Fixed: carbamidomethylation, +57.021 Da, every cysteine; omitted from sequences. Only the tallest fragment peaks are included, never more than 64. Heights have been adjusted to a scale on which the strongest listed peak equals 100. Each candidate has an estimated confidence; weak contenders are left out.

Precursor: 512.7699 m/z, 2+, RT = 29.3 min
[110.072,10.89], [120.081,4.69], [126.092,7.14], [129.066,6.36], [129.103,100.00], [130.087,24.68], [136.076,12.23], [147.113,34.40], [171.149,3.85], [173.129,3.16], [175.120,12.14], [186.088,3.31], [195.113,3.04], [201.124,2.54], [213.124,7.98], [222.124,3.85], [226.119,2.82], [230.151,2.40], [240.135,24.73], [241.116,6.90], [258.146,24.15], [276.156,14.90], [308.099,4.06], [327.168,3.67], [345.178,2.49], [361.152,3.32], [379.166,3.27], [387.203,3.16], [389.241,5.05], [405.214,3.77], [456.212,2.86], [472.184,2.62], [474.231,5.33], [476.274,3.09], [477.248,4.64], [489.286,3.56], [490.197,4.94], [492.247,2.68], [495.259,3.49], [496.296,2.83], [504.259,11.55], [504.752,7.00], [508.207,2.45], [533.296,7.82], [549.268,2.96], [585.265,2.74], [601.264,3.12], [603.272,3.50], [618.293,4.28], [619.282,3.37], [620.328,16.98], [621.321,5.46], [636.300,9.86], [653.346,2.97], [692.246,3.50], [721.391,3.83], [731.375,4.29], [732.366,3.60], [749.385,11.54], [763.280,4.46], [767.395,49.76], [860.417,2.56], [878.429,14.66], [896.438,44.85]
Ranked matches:
1. KEFSGSIEK, 99%
PTMs: none
Calculated mass: 1023.5237 Da
Intensity explained: 75%
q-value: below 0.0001
Precursor neutral mass: 1023.525 Da
Peak annotations:
147.113: y1
276.156: y2
389.241: y3
476.274: y4
533.296: y5
620.328: y6
767.395: y7
896.438: y8
258.146: b2
405.214: b3
492.247: b4
549.268: b5
636.300: b6
749.385: b7
878.429: b8
129.103: y1-H2O
130.087: y1-NH3
240.135: b2-H2O
241.116: b2-NH3
387.203: b3-H2O
474.231: b4-H2O
618.293: b6-H2O
731.375: b7-H2O
860.417: b8-H2O
230.151: a2
721.391: a7
504.259: precursor-NH3++
173.129: internal SI-CO
201.124: internal SI
345.178: internal SGSI
120.081: imm(F)

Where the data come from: Organism: Bombyx mori. Experimental condition: material: whole animal; time: pupa, day 3 post-pupation; stage: pupa. Cleaved with trypsin. Which instrument and fragmentation? Orbitrap Exploris 480 and HCD.